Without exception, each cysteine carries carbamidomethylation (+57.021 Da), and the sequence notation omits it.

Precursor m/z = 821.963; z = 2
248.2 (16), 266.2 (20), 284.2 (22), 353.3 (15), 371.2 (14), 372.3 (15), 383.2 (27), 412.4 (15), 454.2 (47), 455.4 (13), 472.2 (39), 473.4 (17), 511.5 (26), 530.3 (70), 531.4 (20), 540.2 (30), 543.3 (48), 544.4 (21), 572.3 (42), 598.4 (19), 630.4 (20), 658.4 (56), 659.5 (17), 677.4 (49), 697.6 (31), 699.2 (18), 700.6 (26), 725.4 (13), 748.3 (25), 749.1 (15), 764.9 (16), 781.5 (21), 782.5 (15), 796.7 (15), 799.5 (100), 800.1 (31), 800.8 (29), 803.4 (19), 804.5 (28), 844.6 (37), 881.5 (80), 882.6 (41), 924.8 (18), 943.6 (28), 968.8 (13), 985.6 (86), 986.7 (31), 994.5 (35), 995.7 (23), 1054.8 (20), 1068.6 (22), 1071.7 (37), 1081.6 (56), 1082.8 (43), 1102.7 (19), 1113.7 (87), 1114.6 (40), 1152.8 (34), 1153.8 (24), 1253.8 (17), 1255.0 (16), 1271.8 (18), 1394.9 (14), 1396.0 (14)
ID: KSGVTVQVWKPSVVE (0.99)
Calculated mass: 1641.9090 Da | Intensity explained: 39% | Source protein: Synaptopodin-2 (Synpo2, Q91YE8)
Fragment assignments: y5 (530.3), y6 (658.4), y7 (844.6), y8 (943.6), y8++ (472.2), y9 (1071.7), y11 (1271.8), b4 (372.3), b6 (572.3), b8 (799.5), b9 (985.6), b10 (1113.7), b8-H2O (781.5), y5 13C (531.4), y6 13C (659.5), b9 13C (986.7), b10 13C (1114.6)

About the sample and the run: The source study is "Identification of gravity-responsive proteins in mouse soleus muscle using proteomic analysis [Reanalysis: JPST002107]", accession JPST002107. Species: Mus musculus. Digestion enzyme: trypsin. Mass spectrometer: LTQ Orbitrap Elite. Fragmentation method: CID. Fragment tolerance: 0.5 m/z.